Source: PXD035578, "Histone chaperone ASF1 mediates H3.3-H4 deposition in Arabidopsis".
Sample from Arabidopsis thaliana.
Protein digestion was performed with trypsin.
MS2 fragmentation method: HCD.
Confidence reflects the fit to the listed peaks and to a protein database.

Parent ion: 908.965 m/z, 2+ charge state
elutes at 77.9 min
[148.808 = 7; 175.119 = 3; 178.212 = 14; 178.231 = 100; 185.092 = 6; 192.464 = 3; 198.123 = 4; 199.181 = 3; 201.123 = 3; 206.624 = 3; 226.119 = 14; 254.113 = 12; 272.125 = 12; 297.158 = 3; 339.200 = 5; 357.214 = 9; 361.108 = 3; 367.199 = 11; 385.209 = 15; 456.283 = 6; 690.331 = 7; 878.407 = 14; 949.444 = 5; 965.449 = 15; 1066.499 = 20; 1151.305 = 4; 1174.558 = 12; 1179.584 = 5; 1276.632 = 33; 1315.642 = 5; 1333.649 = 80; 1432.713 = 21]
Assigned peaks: y1 +R at 175.119, y6 at 690.331, y8 +TS at 878.407, y9 +S at 965.449, y10 +T at 1066.499, y11 +L at 1179.584, y12 +P at 1276.632, y13 +G at 1333.649, y14 +V at 1432.713, b2 +PS at 185.092, b3 +S at 272.125, b4 +L at 385.209, y13-H2O at 1315.642, b3-H2O at 254.113, b4-H2O at 367.199, a4 at 357.214, internal SL at 201.123
Proposed peptide: PSSLVGPLTSTSGALNC[Carbamidomethyl]R - confident
PTMs: carbamidomethylation on C17; Formula: C75H129N23O27S; Calculated mass: 1815.9149 Da; Share of listed intensity explained: 59%; Cleavages seen: 11 of 17; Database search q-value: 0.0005; Precursor neutral mass: 1815.915 Da; Residues the ladder does not order: P1-S2, T11-S12, G13-C17